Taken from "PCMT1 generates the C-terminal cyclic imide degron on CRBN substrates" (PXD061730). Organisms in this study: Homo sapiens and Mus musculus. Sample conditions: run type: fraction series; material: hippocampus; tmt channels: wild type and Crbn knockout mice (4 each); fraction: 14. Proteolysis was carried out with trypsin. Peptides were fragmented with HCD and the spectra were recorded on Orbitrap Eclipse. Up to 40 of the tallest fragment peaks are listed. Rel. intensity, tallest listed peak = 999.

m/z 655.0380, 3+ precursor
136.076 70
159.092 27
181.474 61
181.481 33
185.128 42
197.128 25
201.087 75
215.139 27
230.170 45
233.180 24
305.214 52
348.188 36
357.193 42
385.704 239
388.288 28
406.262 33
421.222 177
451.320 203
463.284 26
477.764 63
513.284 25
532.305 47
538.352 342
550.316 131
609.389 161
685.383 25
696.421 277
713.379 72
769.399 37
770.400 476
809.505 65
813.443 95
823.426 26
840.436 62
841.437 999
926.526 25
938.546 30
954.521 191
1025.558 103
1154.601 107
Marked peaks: 451.320 y1, 538.352 y2, 609.389 y3, 696.421 y4, 809.505 y5, 938.546 y6, 406.262 b1, 463.284 b2, 550.316 b3, 713.379 b4, 770.400 b5, 841.437 b6, 954.521 b7, 1025.558 b8, 1154.601 b9, 532.305 b3-H2O, 823.426 b6-H2O, 685.383 a4, 813.443 a6, 926.526 a7, 185.128 int AL, 201.087 int AE, 136.076 imm(Y), 305.214 tag ion
Candidates: {"[+304.2071]-TGSYGALAEISASK[+304.2071]": 0.99}
Molecular formula: C74[13C]14H145N17[15N]4O28
Calculated monoisotopic mass: 1962.0919 Da
Precursor error: +0.1 ppm
Share of listed intensity explained: 79%
Cleavages seen: 13 of 13
Protein's organism: Mus musculus
Residues whose order the peaks leave open: none